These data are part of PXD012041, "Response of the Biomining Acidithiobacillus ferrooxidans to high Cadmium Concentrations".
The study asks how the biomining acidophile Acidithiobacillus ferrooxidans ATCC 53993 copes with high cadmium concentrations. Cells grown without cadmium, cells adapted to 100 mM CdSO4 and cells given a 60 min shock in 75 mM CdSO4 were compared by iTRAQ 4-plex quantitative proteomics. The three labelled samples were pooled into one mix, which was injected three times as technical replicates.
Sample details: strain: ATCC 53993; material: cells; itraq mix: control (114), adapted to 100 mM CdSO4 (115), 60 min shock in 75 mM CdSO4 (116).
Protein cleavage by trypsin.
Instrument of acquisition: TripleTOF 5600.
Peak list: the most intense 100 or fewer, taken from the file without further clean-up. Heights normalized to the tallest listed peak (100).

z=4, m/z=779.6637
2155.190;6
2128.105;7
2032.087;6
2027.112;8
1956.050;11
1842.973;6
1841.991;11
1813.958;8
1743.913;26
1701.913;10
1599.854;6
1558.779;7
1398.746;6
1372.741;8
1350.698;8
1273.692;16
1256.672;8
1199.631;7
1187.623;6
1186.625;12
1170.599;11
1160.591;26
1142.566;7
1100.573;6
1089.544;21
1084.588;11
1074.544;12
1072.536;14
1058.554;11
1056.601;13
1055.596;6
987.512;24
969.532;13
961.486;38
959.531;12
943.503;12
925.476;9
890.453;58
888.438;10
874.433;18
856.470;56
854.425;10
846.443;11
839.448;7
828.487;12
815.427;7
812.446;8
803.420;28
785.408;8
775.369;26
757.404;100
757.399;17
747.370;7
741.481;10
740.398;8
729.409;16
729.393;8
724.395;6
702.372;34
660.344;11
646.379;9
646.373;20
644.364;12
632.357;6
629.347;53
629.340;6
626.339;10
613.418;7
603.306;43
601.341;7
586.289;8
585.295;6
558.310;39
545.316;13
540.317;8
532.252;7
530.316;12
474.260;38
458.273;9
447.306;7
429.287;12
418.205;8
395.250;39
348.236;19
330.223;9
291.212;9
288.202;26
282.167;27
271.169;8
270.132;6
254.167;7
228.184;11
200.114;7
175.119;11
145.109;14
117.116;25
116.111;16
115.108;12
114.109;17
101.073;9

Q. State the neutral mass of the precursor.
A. With 1.00728 as the proton mass, (m/z − 1.00728) × 4 = 3114.626 Da.

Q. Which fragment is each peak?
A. 757.404 [b5], 890.453 [y8], 856.470 [b6], 629.347 [b4], 603.306 [y5], 395.250 [b2], 558.310 [b3], 474.260 [y4], 961.486 [y9], 702.372 [y6], 803.420 [y7], 282.167 [b1], 1160.591 [y11], 288.202 [y2], 1743.913 [b13], 117.116 [reporter ion], 1089.544 [y10], 114.109 [reporter ion], 729.409 [a5], 1273.692 [y12], 116.111 [reporter ion], 1072.536 [y10-NH3], 145.109 [whole tag], 545.316 [internal SQGK[iTRAQ4plex]], 969.532 [b15-H2O++], 943.503 [b24+++], 115.108 [reporter ion], 530.316 [a3], 1956.050 [b15], 175.119 [y1], 1084.588 [b8], 330.223 [internal GK[iTRAQ4plex]], 1372.741 [y13], 586.289 [y5-NH3], 1256.672 [y12-NH3], 785.408 [y7-H2O], 2027.112 [b16], 740.398 [b5-NH3], 1199.631 [b9], 254.167 [a1], 1142.566 [y11-H2O], 839.448 [b6-NH3], 2032.087 [y18], 585.295 [y5-H2O], 2155.190 [b17]

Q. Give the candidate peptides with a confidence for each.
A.
1. [iTRAQ4plex]-HIYAQVIDDSQGK[iTRAQ4plex]VLAQASTVEGELR, very strong

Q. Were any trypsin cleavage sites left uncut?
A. Missed cleavages: 1; C-terminal to K13.